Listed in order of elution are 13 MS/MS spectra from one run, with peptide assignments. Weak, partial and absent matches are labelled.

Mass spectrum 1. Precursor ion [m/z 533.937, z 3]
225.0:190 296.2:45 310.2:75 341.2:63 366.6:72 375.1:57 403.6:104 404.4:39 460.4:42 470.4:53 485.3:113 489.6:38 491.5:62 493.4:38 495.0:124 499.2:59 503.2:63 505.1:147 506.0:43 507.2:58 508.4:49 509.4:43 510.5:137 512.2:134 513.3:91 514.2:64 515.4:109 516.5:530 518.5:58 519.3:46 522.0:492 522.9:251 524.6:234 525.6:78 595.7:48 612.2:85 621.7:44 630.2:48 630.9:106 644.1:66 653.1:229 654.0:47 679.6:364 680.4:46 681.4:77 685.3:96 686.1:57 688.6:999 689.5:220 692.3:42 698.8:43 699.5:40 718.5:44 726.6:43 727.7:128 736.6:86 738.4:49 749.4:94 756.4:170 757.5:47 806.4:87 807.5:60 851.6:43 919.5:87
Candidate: SHANIGTIGHVD(+57.02)HGK, 60%; or SHANIGTIGHVDH(+57.02)GK, 10%; or something unlisted, 30%
These differ only in where the modification sits.
Ion assignments for the first candidate:
225.0 190 b2
296.2 45 b3
310.2 75 ?
341.2 63 ?
366.6 72 ?
375.1 57 ?
403.6 104 y7^2+
404.4 39 ?
460.4 42 ?
470.4 53 ?
485.3 113 ?
489.6 38 ?
491.5 62 ?
493.4 38 ?
495.0 124 b10^2+
499.2 59 ?
503.2 63 ?
505.1 147 y14^3+
506.0 43 ?
507.2 58 ?
508.4 49 ?
509.4 43 ?
510.5 137 ?
512.2 134 ?
513.3 91 y4
514.2 64 ?
515.4 109 ?
516.5 530 ?
518.5 58 ?
519.3 46 ?
522.0 492 ?
522.9 251 ?
524.6 234 ?
525.6 78 ?
595.7 48 ?
612.2 85 y5
621.7 44 ?
630.2 48 ?
630.9 106 ?
644.1 66 ?
653.1 229 y12^2+
654.0 47 ?
679.6 364 y13-18^2+
680.4 46 ?
681.4 77 b7
685.3 96 ?
686.1 57 ?
688.6 999 y13^2+
689.5 220 ?
692.3 42 ?
698.8 43 ?
699.5 40 ?
718.5 44 ?
726.6 43 ?
727.7 128 b14^2+
736.6 86 ?
738.4 49 ?
749.4 94 y6
756.4 170 ?
757.5 47 ?
806.4 87 y7
807.5 60 ?
851.6 43 b9
919.5 87 y8

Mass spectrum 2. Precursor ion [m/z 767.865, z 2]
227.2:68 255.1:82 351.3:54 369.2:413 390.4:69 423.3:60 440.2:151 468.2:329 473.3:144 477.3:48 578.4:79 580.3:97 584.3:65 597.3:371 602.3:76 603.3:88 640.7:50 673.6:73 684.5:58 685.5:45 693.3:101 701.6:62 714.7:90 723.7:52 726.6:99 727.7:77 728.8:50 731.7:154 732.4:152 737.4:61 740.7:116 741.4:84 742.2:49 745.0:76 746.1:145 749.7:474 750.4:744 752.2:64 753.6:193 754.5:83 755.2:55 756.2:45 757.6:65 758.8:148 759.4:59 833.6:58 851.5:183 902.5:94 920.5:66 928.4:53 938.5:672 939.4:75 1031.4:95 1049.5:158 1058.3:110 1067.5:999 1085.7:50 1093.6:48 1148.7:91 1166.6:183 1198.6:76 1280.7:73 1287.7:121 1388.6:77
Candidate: (+26.02)-DLNVESTGDTSAATK, 90%
Ion assignments:
227.2 68 a2
255.1 82 b2
351.3 54 b3-18
369.2 413 b3
390.4 69 y4
423.3 60 ?
440.2 151 a4
468.2 329 b4
473.3 144 ?
477.3 48 y5
578.4 79 y6
580.3 97 b5-17
584.3 65 ?
597.3 371 b5
602.3 76 ?
603.3 88 ?
640.7 50 ?
673.6 73 ?
684.5 58 b6
685.5 45 ?
693.3 101 y7
701.6 62 ?
714.7 90 ?
723.7 52 ?
726.6 99 ?
727.7 77 ?
728.8 50 ?
731.7 154 ?
732.4 152 y8-18
737.4 61 ?
740.7 116 ?
741.4 84 ?
742.2 49 ?
745.0 76 ?
746.1 145 ?
749.7 474 ?
750.4 744 y8
752.2 64 ?
753.6 193 ?
754.5 83 ?
755.2 55 ?
756.2 45 ?
757.6 65 ?
758.8 148 prec-18^2+
759.4 59 ?
833.6 58 ?
851.5 183 y9
902.5 94 ?
920.5 66 y10-18
928.4 53 ?
938.5 672 y10
939.4 75 ?
1031.4 95 ?
1049.5 158 y11-18
1058.3 110 ?
1067.5 999 y11
1085.7 50 ?
1093.6 48 ?
1148.7 91 ?
1166.6 183 y12
1198.6 76 b12-18
1280.7 73 y13
1287.7 121 b13
1388.6 77 b14

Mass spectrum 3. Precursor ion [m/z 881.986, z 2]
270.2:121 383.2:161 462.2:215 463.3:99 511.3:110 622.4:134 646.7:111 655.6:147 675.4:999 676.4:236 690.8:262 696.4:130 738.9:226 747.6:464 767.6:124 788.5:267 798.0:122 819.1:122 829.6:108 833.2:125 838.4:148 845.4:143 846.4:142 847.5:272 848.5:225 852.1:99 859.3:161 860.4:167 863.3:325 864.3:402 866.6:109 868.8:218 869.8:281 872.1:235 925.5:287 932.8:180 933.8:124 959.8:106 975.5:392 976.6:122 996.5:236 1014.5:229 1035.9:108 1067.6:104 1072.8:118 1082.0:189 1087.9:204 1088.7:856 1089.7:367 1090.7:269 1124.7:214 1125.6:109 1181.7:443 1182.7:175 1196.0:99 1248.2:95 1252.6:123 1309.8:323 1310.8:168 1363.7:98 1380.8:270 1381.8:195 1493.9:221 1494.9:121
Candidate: (+57.02)-VIIAGAGGAAHLPGMTAAK, 70%; or something unlisted, 30%
Ion assignments:
270.2 121 b2
383.2 161 b3
462.2 215 ?
463.3 99 ?
511.3 110 b5
622.4 134 ?
646.7 111 ?
655.6 147 y15^2+
675.4 999 y7
676.4 236 y7 isotope
690.8 262 y16^2+
696.4 130 b8
738.9 226 ?
747.6 464 y17^2+
767.6 124 b9
788.5 267 y8
798.0 122 ?
819.1 122 ?
829.6 108 ?
833.2 125 ?
838.4 148 b10
845.4 143 ?
846.4 142 ?
847.5 272 ?
848.5 225 ?
852.1 99 ?
859.3 161 ?
860.4 167 ?
863.3 325 ?
864.3 402 ?
866.6 109 ?
868.8 218 ?
869.8 281 ?
872.1 235 ?
925.5 287 y9
932.8 180 ?
933.8 124 ?
959.8 106 ?
975.5 392 b11
976.6 122 b11 isotope
996.5 236 y10
1014.5 229 ?
1035.9 108 ?
1067.6 104 y11
1072.8 118 ?
1082.0 189 ?
1087.9 204 ?
1088.7 856 b12
1089.7 367 b12 isotope
1090.7 269 ?
1124.7 214 y12
1125.6 109 y12 isotope
1181.7 443 y13
1182.7 175 y13 isotope
1196.0 99 ?
1248.2 95 ?
1252.6 123 y14
1309.8 323 y15
1310.8 168 y15 isotope
1363.7 98 y16-17
1380.8 270 y16
1381.8 195 y16 isotope
1493.9 221 y17
1494.9 121 y17 isotope

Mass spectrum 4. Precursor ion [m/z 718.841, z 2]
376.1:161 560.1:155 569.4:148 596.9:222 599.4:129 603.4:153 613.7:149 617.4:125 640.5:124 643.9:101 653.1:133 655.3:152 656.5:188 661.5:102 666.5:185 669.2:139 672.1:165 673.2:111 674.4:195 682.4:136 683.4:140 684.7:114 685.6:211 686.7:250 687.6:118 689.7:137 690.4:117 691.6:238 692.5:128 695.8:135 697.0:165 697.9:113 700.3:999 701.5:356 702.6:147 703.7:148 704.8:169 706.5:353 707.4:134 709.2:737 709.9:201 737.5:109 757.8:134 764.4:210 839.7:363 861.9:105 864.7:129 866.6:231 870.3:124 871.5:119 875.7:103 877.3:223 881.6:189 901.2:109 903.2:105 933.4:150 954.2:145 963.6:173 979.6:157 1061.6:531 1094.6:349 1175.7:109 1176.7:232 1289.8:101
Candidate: M(+15.99)LDPSIDSLM(+57.02)NK, 30%; or M(+15.99)LDPSID(+57.02)SLMNK, 5%; or something unlisted, 65%
These differ only in where the modification sits.
Ion assignments for the first candidate:
376.1 161 b3
560.1 155 b5
569.4 148 ?
596.9 222 ?
599.4 129 ?
603.4 153 ?
613.7 149 ?
617.4 125 ?
640.5 124 ?
643.9 101 ?
653.1 133 ?
655.3 152 b6-18
656.5 188 ?
661.5 102 ?
666.5 185 ?
669.2 139 ?
672.1 165 ?
673.2 111 ?
674.4 195 ?
682.4 136 ?
683.4 140 ?
684.7 114 ?
685.6 211 ?
686.7 250 ?
687.6 118 ?
689.7 137 ?
690.4 117 ?
691.6 238 ?
692.5 128 ?
695.8 135 ?
697.0 165 ?
697.9 113 ?
700.3 999 ?
701.5 356 ?
702.6 147 ?
703.7 148 ?
704.8 169 ?
706.5 353 ?
707.4 134 ?
709.2 737 ?
709.9 201 ?
737.5 109 ?
757.8 134 ?
764.4 210 y6
839.7 363 ?
861.9 105 ?
864.7 129 ?
866.6 231 ?
870.3 124 ?
871.5 119 ?
875.7 103 ?
877.3 223 y7
881.6 189 ?
901.2 109 ?
903.2 105 ?
933.4 150 ?
954.2 145 ?
963.6 173 ?
979.6 157 ?
1061.6 531 y9
1094.6 349 ?
1175.7 109 ?
1176.7 232 y10 or b10
1289.8 101 y11

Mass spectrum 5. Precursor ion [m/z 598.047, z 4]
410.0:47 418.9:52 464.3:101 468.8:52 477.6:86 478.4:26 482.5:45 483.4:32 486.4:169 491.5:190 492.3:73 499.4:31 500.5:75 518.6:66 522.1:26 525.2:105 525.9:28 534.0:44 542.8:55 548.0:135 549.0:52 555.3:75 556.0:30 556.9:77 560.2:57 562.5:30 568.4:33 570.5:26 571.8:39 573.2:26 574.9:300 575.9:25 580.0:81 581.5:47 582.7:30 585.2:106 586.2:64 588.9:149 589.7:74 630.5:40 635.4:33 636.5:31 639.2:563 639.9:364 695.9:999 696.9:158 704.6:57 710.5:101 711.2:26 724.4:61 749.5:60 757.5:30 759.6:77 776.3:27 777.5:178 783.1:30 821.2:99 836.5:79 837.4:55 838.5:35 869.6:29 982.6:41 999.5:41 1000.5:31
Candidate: LFRFANSYLEVMNERENQ(+0.98)K, 45%; or LFRFANSYLEVMNEREN(+0.98)QK, 30%; or LFRFANSYLEVMN(+0.98)ERENQK, 25%
These differ only in where the modification sits.
Ion assignments for the first candidate:
410.0 47 ?
418.9 52 ?
464.3 101 y11^3+
468.8 52 ?
477.6 86 ?
478.4 26 ?
482.5 45 ?
483.4 32 ?
486.4 169 ?
491.5 190 ?
492.3 73 ?
499.4 31 ?
500.5 75 ?
518.6 66 ?
522.1 26 ?
525.2 105 y8^2+
525.9 28 ?
534.0 44 ?
542.8 55 ?
548.0 135 b9-18^2+ or y13^3+
549.0 52 ?
555.3 75 ?
556.0 30 ?
556.9 77 ?
560.2 57 ?
562.5 30 ?
568.4 33 ?
570.5 26 ?
571.8 39 ?
573.2 26 ?
574.9 300 y9^2+
575.9 25 ?
580.0 81 ?
581.5 47 ?
582.7 30 ?
585.2 106 ?
586.2 64 ?
588.9 149 ?
589.7 74 ?
630.5 40 ?
635.4 33 b5
636.5 31 ?
639.2 563 y10^2+
639.9 364 ?
695.9 999 y11^2+
696.9 158 ?
704.6 57 ?
710.5 101 y17^3+
711.2 26 ?
724.4 61 ?
749.5 60 b6
757.5 30 ?
759.6 77 ?
776.3 27 ?
777.5 178 y12^2+
783.1 30 ?
821.2 99 y13^2+
836.5 79 b7
837.4 55 ?
838.5 35 ?
869.6 29 ?
982.6 41 ?
999.5 41 b8
1000.5 31 ?

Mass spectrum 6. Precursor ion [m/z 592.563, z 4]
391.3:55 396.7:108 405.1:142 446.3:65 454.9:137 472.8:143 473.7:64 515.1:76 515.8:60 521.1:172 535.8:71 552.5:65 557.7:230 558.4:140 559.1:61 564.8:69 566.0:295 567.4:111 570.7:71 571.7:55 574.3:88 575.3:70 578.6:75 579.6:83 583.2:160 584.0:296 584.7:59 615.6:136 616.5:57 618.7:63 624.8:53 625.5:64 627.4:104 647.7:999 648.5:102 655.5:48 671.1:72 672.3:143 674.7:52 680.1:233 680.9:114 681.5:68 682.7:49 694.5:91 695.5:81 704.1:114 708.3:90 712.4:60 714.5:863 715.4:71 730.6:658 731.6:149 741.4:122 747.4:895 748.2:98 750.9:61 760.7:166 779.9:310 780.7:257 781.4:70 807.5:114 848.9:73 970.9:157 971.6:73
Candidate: KVTVPFHVTEN(+0.98)GIHIESIMSK, 95%
Ion assignments:
391.3 55 ?
396.7 108 ?
405.1 142 ?
446.3 65 ?
454.9 137 b8^2+
472.8 143 y8^2+
473.7 64 ?
515.1 76 ?
515.8 60 ?
521.1 172 b14^3+
535.8 71 ?
552.5 65 ?
557.7 230 y10^2+
558.4 140 ?
559.1 61 ?
564.8 69 ?
566.0 295 ?
567.4 111 ?
570.7 71 ?
571.7 55 ?
574.3 88 ?
575.3 70 ?
578.6 75 ?
579.6 83 ?
583.2 160 ?
584.0 296 ?
584.7 59 ?
615.6 136 y11^2+
616.5 57 ?
618.7 63 ?
624.8 53 ?
625.5 64 ?
627.4 104 b11^2+
647.7 999 y17^3+
648.5 102 ?
655.5 48 ?
671.1 72 ?
672.3 143 b6
674.7 52 ?
680.1 233 y12^2+
680.9 114 ?
681.5 68 ?
682.7 49 ?
694.5 91 y6
695.5 81 ?
704.1 114 ?
708.3 90 ?
712.4 60 ?
714.5 863 y19^3+
715.4 71 ?
730.6 658 y13^2+
731.6 149 ?
741.4 122 ?
747.4 895 y20^3+
748.2 98 ?
750.9 61 ?
760.7 166 ?
779.9 310 y14^2+
780.7 257 ?
781.4 70 ?
807.5 114 y7
848.9 73 ?
970.9 157 y17^2+
971.6 73 ?

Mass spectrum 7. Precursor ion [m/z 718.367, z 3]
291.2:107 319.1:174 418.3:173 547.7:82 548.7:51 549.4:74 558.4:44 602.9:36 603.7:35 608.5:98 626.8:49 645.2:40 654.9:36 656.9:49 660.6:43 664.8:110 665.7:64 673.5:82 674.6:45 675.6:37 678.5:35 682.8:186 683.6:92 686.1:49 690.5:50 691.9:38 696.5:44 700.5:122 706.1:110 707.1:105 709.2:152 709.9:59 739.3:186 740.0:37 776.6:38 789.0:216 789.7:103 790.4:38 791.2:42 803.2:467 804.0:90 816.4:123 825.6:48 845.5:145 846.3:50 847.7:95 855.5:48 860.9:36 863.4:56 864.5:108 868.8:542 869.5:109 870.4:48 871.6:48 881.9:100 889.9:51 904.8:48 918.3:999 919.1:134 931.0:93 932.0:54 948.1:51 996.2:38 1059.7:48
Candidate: (+26.02)-YEVMYIIRPNIDEESKK, 35%; or something unlisted, 65%
Ion assignments:
291.2 107 a2
319.1 174 b2
418.3 173 b3
547.7 82 b8^2+
548.7 51 ?
549.4 74 b4
558.4 44 ?
602.9 36 ?
603.7 35 ?
608.5 98 y10^2+
626.8 49 ?
645.2 40 ?
654.9 36 ?
656.9 49 ?
660.6 43 ?
664.8 110 y11^2+
665.7 64 ?
673.5 82 ?
674.6 45 ?
675.6 37 ?
678.5 35 ?
682.8 186 ?
683.6 92 ?
686.1 49 ?
690.5 50 ?
691.9 38 ?
696.5 44 ?
700.5 122 ?
706.1 110 ?
707.1 105 ?
709.2 152 ?
709.9 59 b11^2+
739.3 186 ?
740.0 37 ?
776.6 38 ?
789.0 216 ?
789.7 103 ?
790.4 38 ?
791.2 42 ?
803.2 467 y13^2+
804.0 90 ?
816.4 123 ?
825.6 48 ?
845.5 145 ?
846.3 50 ?
847.7 95 ?
855.5 48 ?
860.9 36 ?
863.4 56 ?
864.5 108 ?
868.8 542 y14^2+
869.5 109 ?
870.4 48 ?
871.6 48 ?
881.9 100 ?
889.9 51 ?
904.8 48 ?
918.3 999 y15^2+
919.1 134 ?
931.0 93 b15-18^2+
932.0 54 ?
948.1 51 ?
996.2 38 ?
1059.7 48 y9

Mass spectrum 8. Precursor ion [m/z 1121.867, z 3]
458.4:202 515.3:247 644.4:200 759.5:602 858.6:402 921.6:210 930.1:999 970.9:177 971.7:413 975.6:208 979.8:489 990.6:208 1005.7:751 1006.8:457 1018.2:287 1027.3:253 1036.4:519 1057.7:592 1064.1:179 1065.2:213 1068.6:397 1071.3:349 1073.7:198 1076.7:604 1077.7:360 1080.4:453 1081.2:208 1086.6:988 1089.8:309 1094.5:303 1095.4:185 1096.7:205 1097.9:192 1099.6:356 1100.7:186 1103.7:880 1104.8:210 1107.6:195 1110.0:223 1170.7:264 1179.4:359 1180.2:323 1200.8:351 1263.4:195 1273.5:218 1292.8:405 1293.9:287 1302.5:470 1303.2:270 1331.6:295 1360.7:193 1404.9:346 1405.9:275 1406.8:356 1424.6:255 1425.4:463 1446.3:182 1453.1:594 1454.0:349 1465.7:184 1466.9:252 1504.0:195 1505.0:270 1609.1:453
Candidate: SAIANAEHNYEMDAN(+0.98)NLVISQAFVDEGPTLK selected as M+1, 70%; or SAIANAEHNYEMDANNLVISQ(+0.98)AFVDEGPTLK selected as M+1, 15%; or something unlisted, 15%
Ion assignments for the first candidate:
458.4 202 y4
515.3 247 y5
644.4 200 y6
759.5 602 y7
858.6 402 y8
921.6 210 b17-18^2+
930.1 999 ?
970.9 177 ?
971.7 413 ?
975.6 208 ?
979.8 489 ?
990.6 208 ?
1005.7 751 y9
1006.8 457 y9 isotope
1018.2 287 ?
1027.3 253 ?
1036.4 519 b19^2+
1057.7 592 ?
1064.1 179 ?
1065.2 213 ?
1068.6 397 ?
1071.3 349 ?
1073.7 198 ?
1076.7 604 y10
1077.7 360 y10 isotope
1080.4 453 b20^2+
1081.2 208 ?
1086.6 988 ?
1089.8 309 ?
1094.5 303 ?
1095.4 185 ?
1096.7 205 ?
1097.9 192 ?
1099.6 356 ?
1100.7 186 ?
1103.7 880 ?
1104.8 210 ?
1107.6 195 ?
1110.0 223 ?
1170.7 264 b22-18^2+
1179.4 359 ?
1180.2 323 ?
1200.8 351 ?
1263.4 195 ?
1273.5 218 ?
1292.8 405 ?
1293.9 287 ?
1302.5 470 ?
1303.2 270 ?
1331.6 295 b12
1360.7 193 ?
1404.9 346 y13
1405.9 275 y13 isotope
1406.8 356 ?
1424.6 255 b26^2+
1425.4 463 ?
1446.3 182 ?
1453.1 594 b27^2+
1454.0 349 ?
1465.7 184 ?
1466.9 252 ?
1504.0 195 y14
1505.0 270 ?
1609.1 453 b30^2+

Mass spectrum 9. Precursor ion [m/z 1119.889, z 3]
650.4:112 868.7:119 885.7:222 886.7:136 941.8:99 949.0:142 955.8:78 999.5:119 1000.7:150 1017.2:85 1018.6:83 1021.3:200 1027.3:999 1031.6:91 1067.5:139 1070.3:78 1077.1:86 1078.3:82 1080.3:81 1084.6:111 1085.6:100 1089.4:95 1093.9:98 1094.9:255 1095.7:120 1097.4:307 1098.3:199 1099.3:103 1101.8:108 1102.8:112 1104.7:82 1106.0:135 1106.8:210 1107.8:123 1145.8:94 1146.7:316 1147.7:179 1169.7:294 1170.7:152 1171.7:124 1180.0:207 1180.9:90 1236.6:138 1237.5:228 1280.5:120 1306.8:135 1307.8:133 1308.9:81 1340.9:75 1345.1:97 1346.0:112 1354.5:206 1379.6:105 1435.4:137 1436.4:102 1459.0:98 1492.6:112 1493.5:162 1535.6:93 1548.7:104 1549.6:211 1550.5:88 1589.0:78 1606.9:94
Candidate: YN(+0.98)QLLRIEDQLAETAQYHGINSFYNLNK selected as M+1, 55%; or something unlisted, 45%
Ion assignments:
650.4 112 ?
868.7 119 ?
885.7 222 ?
886.7 136 ?
941.8 99 ?
949.0 142 ?
955.8 78 ?
999.5 119 y8
1000.7 150 ?
1017.2 85 b17-18^2+
1018.6 83 ?
1021.3 200 ?
1027.3 999 y26^3+
1031.6 91 b8
1067.5 139 ?
1070.3 78 ?
1077.1 86 ?
1078.3 82 ?
1080.3 81 ?
1084.6 111 ?
1085.6 100 ?
1089.4 95 ?
1093.9 98 ?
1094.9 255 b18^2+
1095.7 120 ?
1097.4 307 y19-18^2+
1098.3 199 ?
1099.3 103 ?
1101.8 108 ?
1102.8 112 ?
1104.7 82 ?
1106.0 135 ?
1106.8 210 ?
1107.8 123 ?
1145.8 94 ?
1146.7 316 b9
1147.7 179 b9 isotope
1169.7 294 y10
1170.7 152 y10 isotope
1171.7 124 ?
1180.0 207 b20^2+
1180.9 90 ?
1236.6 138 b21^2+
1237.5 228 ?
1280.5 120 b22^2+
1306.8 135 y11
1307.8 133 y11 isotope
1308.9 81 ?
1340.9 75 ?
1345.1 97 ?
1346.0 112 ?
1354.5 206 ?
1379.6 105 ?
1435.4 137 b24^2+
1436.4 102 ?
1459.0 98 b12
1492.6 112 b25^2+
1493.5 162 ?
1535.6 93 ?
1548.7 104 b26^2+
1549.6 211 ?
1550.5 88 ?
1589.0 78 ?
1606.9 94 ?

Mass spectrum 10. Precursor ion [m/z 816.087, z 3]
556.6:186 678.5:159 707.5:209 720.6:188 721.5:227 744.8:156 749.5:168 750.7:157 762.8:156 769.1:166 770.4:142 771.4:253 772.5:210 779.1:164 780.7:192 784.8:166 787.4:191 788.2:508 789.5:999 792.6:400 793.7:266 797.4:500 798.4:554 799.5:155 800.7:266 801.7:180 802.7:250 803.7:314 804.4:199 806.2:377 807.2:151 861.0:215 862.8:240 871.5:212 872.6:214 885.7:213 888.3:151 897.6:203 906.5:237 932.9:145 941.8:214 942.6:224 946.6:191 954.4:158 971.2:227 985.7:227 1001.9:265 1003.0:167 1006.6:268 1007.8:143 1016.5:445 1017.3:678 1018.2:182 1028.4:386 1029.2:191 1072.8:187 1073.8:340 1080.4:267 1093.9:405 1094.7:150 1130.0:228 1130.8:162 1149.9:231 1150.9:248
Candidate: no peptide assigned

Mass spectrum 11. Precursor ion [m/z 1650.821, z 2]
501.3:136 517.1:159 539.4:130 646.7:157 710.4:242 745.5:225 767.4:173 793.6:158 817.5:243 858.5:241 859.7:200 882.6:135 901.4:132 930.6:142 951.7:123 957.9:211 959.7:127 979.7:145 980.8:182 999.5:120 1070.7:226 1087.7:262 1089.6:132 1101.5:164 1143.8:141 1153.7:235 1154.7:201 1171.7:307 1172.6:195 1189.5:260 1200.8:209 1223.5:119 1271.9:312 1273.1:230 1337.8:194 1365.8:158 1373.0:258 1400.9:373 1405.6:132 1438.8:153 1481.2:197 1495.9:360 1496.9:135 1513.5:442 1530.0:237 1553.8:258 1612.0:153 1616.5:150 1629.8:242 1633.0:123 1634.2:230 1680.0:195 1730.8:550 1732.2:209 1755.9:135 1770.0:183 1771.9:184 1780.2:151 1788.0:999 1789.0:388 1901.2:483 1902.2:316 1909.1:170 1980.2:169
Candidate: GLNTAVGDEGGFAPNLGSNEEALQTIVEAIE(+57.02)K, 25%; or GLNTAVGDEGGFAPNLGSNEEALQTIVE(+57.02)AIEK, 15%; or something unlisted, 60%
These differ only in where the modification sits.
Ion assignments for the first candidate:
501.3 136 ?
517.1 159 ?
539.4 130 b6-17
646.7 157 ?
710.4 242 b8-18
745.5 225 y6
767.4 173 ?
793.6 158 ?
817.5 243 ?
858.5 241 y7
859.7 200 ?
882.6 135 ?
901.4 132 ?
930.6 142 ?
951.7 123 ?
957.9 211 ?
959.7 127 y8
979.7 145 ?
980.8 182 ?
999.5 120 ?
1070.7 226 y9-17
1087.7 262 y9
1089.6 132 ?
1101.5 164 b12-17
1143.8 141 ?
1153.7 235 ?
1154.7 201 ?
1171.7 307 b13-18
1172.6 195 ?
1189.5 260 b13
1200.8 209 y10
1223.5 119 ?
1271.9 312 y11
1273.1 230 y11 isotope
1337.8 194 ?
1365.8 158 ?
1373.0 258 ?
1400.9 373 y12 or b15
1405.6 132 ?
1438.8 153 ?
1481.2 197 ?
1495.9 360 b16-18
1496.9 135 b16-18 isotope
1513.5 442 b16
1530.0 237 y13
1553.8 258 b17-17
1612.0 153 ?
1616.5 150 ?
1629.8 242 ?
1633.0 123 ?
1634.2 230 ?
1680.0 195 ?
1730.8 550 y15
1732.2 209 ?
1755.9 135 ?
1770.0 183 y16-18
1771.9 184 b19
1780.2 151 ?
1788.0 999 y16
1789.0 388 y16 isotope
1901.2 483 y17
1902.2 316 y17 isotope
1909.1 170 ?
1980.2 169 ?

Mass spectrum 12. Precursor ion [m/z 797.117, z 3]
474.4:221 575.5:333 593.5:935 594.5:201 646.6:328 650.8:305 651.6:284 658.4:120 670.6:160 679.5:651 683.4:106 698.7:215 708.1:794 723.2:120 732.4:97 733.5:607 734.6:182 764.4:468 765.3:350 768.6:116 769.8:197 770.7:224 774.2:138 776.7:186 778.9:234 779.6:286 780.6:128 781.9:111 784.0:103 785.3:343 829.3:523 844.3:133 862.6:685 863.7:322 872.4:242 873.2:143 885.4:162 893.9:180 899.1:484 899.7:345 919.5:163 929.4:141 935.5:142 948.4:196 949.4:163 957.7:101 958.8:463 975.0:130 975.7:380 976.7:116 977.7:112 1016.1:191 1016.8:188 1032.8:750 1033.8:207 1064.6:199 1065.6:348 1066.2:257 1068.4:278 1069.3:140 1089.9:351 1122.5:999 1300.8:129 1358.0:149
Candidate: (+26.02)-RIALLPGDGIGPEVLESATDVLK, 50%; or something unlisted, 50%
Ion assignments:
474.4 221 y4
575.5 333 y5
593.5 935 b5
594.5 201 b5 isotope
646.6 328 y6
650.8 305 y12^2+
651.6 284 ?
658.4 120 b13^2+
670.6 160 ?
679.5 651 y13^2+
683.4 106 ?
698.7 215 ?
708.1 794 b14^2+
723.2 120 ?
732.4 97 ?
733.5 607 y7
734.6 182 y7 isotope
764.4 468 y15^2+ or b15^2+
765.3 350 ?
768.6 116 ?
769.8 197 ?
770.7 224 ?
774.2 138 ?
776.7 186 ?
778.9 234 ?
779.6 286 ?
780.6 128 ?
781.9 111 ?
784.0 103 ?
785.3 343 ?
829.3 523 b16^2+
844.3 133 ?
862.6 685 y8 or b8
863.7 322 ?
872.4 242 ?
873.2 143 ?
885.4 162 ?
893.9 180 ?
899.1 484 y18^2+
899.7 345 ?
919.5 163 ?
929.4 141 ?
935.5 142 ?
948.4 196 ?
949.4 163 ?
957.7 101 ?
958.8 463 b19^2+
975.0 130 ?
975.7 380 y9
976.7 116 y9 isotope
977.7 112 ?
1016.1 191 b20^2+
1016.8 188 ?
1032.8 750 b10
1033.8 207 b10 isotope
1064.6 199 ?
1065.6 348 b21^2+
1066.2 257 ?
1068.4 278 ?
1069.3 140 ?
1089.9 351 b11
1122.5 999 b22^2+
1300.8 129 y12
1358.0 149 ?

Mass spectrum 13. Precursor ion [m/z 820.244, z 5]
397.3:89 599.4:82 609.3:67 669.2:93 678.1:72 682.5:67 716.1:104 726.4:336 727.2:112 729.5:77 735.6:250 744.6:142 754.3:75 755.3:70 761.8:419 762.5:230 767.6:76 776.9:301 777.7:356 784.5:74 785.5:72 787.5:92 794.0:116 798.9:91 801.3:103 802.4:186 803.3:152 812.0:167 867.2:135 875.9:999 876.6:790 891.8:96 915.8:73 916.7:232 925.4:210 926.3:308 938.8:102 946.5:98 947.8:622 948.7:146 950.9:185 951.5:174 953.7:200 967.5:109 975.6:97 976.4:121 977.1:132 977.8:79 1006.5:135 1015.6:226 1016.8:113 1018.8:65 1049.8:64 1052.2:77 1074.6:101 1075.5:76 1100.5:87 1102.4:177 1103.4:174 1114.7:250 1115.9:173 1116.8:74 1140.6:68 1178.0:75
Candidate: ALIVTADANEAVALSARNIPGVTVVEAN(+0.98)GINVLDVVNHEK, 50%; or ALIVTADANEAVALSARNIPGVTVVEANGIN(+0.98)VLDVVNHEK, 15%; or ALIVTADANEAVALSARNIPGVTVVEANGINVLDVVN(+0.98)HEK, 5%; or something unlisted, 30%
These differ only in where the modification sits.
Ion assignments for the first candidate:
397.3 89 b4
599.4 82 ?
609.3 67 y5-17
669.2 93 ?
678.1 72 ?
682.5 67 ?
716.1 104 ?
726.4 336 y13^2+
727.2 112 ?
729.5 77 ?
735.6 250 y21^3+
744.6 142 ?
754.3 75 ?
755.3 70 ?
761.8 419 y14^2+
762.5 230 ?
767.6 76 ?
776.9 301 ?
777.7 356 ?
784.5 74 ?
785.5 72 ?
787.5 92 ?
794.0 116 ?
798.9 91 ?
801.3 103 ?
802.4 186 ?
803.3 152 ?
812.0 167 ?
867.2 135 ?
875.9 999 y16^2+
876.6 790 ?
891.8 96 ?
915.8 73 ?
916.7 232 ?
925.4 210 ?
926.3 308 ?
938.8 102 ?
946.5 98 ?
947.8 622 b19^2+
948.7 146 ?
950.9 185 ?
951.5 174 ?
953.7 200 y8 or y27^3+
967.5 109 ?
975.6 97 ?
976.4 121 ?
977.1 132 ?
977.8 79 ?
1006.5 135 ?
1015.6 226 b21-18^2+
1016.8 113 ?
1018.8 65 ?
1049.8 64 ?
1052.2 77 ?
1074.6 101 b22^2+
1075.5 76 ?
1100.5 87 ?
1102.4 177 y21^2+
1103.4 174 ?
1114.7 250 ?
1115.9 173 ?
1116.8 74 ?
1140.6 68 a12
1178.0 75 ?

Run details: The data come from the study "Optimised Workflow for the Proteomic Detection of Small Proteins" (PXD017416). The biological source of the sample is Bacillus subtilis subsp. subtilis str. 168. The sample: strain: 168 trp+; material: cells (intracellular proteins); extract: Lys-C digest; method: LTQ Orbitrap Elite, CID. Fragmentation: CID. Expect fragment mass errors of up to 0.5 m/z.